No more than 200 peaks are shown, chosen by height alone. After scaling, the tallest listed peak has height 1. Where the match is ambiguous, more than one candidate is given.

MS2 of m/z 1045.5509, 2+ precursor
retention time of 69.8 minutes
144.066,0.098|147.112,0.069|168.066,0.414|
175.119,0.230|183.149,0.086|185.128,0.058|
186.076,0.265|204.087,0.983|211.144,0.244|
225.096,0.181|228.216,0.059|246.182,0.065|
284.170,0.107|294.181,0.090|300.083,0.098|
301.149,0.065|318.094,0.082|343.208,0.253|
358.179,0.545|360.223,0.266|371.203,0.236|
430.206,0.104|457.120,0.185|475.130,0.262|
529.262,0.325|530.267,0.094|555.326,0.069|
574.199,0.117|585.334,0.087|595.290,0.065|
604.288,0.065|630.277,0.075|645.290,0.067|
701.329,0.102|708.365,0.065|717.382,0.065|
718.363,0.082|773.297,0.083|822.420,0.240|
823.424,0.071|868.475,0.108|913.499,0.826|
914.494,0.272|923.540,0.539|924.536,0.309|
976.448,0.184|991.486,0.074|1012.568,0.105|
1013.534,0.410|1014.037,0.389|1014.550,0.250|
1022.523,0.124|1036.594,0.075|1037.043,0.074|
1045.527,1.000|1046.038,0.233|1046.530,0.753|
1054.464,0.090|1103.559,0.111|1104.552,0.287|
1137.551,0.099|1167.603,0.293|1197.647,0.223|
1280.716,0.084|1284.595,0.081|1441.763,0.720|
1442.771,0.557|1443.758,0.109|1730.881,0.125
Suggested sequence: YKPLM[Oxidation]PFGQVPVIEDGGVK
Chance of being right: 0.99
Molecular formula: C97H152N22O27S; Monoisotopic mass: 2089.0918 Da; Mass error: -2.2 ppm; Matched intensity: 28%; Cleavages seen: 9 of 18
Peaks accounted for:
147.112,y1
246.182,y2
360.223,y4
604.288,y6
717.382,y7
913.499,y9
1012.568,y10
1197.647,y12
1441.763,y14
1730.881,b15
371.203,b3-H2O
1037.043,parent-NH3^2
358.179,internal PLM[Oxidation]
430.206,internal PFGQ
914.494,y9 isotope
1442.771,y14 isotope

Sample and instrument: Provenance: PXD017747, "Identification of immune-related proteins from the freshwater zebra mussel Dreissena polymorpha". Taxonomy: Dreissena polymorpha. Proteolysis was carried out with trypsin. Acquired on Q Exactive HF.